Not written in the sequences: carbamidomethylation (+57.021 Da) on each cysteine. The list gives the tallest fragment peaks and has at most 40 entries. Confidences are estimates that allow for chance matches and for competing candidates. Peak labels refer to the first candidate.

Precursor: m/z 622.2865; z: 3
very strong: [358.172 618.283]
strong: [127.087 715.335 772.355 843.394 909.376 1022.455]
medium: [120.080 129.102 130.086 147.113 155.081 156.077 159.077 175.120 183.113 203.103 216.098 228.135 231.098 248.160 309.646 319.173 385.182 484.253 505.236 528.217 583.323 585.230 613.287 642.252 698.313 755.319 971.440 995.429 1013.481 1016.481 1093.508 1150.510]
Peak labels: 175.120 y1 +R, 319.173 y3 +SG, 505.236 y5 +GE, 618.283 y6 +P(ox), 309.646 y6++, 715.335 y7 +P, 358.172 y7++, 772.355 y8 +G, 843.394 y9 +A, 155.081 b2 +GP, 585.230 b6, 642.252 b7 +G, 909.376 b10 +PP(ox)G, 1022.455 b11 +L, 1093.508 b12 +A, 1150.510 b13 +G, 216.098 y4-NH3++, 698.313 y7-NH3, 127.087 a2
Best hit: GPP(ox)GP(ox)M(ox)GPP(ox)GLAGPP(ox)GESGR
Posterior probability: 0.60
Could also be: -
Precursor neutral mass: 1863.838 Da

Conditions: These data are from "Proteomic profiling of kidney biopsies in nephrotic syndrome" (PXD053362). The sample material stems from Homo sapiens. Sample conditions: material: laser-microdissected kidney biopsy tissue (FFPE); clinical group: idiopathic nephrotic syndrome. The protein sample was treated with trypsin for digestion. Acquisition: HCD on Orbitrap Exploris 480.